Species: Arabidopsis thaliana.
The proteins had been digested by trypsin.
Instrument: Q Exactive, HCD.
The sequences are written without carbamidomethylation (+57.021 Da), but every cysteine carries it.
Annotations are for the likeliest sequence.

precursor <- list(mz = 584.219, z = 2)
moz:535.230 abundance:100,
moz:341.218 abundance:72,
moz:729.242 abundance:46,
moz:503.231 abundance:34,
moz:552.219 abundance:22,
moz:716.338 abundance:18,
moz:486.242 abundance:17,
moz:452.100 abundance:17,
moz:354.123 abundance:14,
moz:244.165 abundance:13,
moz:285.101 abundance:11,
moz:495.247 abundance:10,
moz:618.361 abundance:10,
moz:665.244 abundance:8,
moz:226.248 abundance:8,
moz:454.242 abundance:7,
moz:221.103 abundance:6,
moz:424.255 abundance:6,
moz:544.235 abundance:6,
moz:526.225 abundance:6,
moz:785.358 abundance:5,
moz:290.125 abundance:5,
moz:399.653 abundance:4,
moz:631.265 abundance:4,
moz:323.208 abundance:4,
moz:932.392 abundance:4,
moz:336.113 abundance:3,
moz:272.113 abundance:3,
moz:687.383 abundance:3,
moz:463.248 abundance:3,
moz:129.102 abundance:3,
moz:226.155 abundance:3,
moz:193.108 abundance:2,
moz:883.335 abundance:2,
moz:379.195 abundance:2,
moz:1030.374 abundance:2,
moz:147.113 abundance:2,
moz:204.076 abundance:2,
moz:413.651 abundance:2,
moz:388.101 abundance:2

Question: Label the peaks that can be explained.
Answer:
129.102	y_1-18
147.113	y_1
221.103	b_2-64
226.155	y_2-18
244.165	y_2
285.101	b_2
323.208	y_3-18
341.218	y_3
354.123	b_3-98
388.101	b_3-64
413.651	b_7-98^2
424.255	y_4-98
452.100	b_3
535.230	p-98^2
552.219	p-64^2
618.361	y_6-98
716.338	y_6
729.242	b_6-98
785.358	y_7-98
883.335	y_7
932.392	y_8-98
1030.374	y_8

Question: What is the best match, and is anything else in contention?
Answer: HM(ox)S(ph)PPT(ph)PPK
Est. probability: 99%

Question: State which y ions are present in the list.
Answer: y1, y2, y3, y6, y7 and y8.